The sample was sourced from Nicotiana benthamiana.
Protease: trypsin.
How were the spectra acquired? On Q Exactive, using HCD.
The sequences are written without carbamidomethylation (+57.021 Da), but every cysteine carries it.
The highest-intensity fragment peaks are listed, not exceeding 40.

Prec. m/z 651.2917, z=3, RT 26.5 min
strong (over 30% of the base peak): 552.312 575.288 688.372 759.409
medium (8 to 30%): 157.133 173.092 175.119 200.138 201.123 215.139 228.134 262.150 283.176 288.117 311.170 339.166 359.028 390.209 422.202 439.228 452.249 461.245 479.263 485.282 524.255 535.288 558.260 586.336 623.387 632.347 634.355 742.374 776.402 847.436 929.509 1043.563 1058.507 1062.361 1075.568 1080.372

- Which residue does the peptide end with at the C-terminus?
  Residue: arginine (R).

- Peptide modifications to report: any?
  None.

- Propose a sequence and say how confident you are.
  TADFDDDEGGGLALNAQSR (99%)

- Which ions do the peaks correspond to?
  b2 173.092, y1 175.119, int LN-CO 200.138, int LN 228.134, y2 262.150, b3 288.117, y3 390.209, y4 461.245, y5-NH3 558.260, y5 575.288, y6 688.372, y7 759.409, y9 929.509, y11 1043.563, b11-H2O 1062.361, b11 1080.372